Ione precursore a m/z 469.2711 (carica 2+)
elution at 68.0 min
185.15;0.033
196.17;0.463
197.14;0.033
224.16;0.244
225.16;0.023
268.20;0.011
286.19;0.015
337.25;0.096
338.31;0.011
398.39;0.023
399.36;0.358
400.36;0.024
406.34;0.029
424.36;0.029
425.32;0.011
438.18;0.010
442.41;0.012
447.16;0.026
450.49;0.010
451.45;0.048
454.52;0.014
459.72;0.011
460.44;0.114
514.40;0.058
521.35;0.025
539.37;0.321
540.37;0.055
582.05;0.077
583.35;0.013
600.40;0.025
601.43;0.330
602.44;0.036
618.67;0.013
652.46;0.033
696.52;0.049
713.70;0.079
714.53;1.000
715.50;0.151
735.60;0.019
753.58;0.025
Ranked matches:
1. IGIDPSIGR[Label:13C(6)15N(4)], probability 0.90
2. IGDIPSIGR[Label:13C(6)15N(4)], probability 0.05
Monoisotopic mass: 936.5268 Da | Precursor error: +0.9 ppm | Bond coverage: 3 of 8 | Source protein: Uncharacterized protein (QU38_01755, A0AA40JQ01) | Measured neutral mass: 936.528 Da | Stretches of unproven order: I1-D4, P5-I7
Peak annotations (best match): 185.15 (y1), 539.37 (y5), 399.36 (b4), 696.52 (b7), 753.58 (b8), 224.16 (y2-H2O), 337.25 (y3-H2O), 424.36 (y4-H2O), 521.35 (y5-H2O), 460.44 (prec-H2O^2+), 400.36 (b4 M+1), 540.37 (y5 M+1)

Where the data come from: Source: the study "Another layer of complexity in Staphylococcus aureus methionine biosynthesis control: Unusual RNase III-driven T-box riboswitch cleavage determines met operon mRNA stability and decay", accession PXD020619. The biological material was derived from Staphylococcus aureus subsp. aureus str. Newman. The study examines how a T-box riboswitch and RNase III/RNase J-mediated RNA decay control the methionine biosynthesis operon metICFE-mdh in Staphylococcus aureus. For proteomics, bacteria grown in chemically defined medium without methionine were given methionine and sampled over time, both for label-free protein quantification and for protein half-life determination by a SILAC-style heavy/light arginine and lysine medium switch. Proteins were proteolysed with trypsin. Precursors were fragmented using CID. Fragment masses are of low resolution, good to about 0.5 m/z.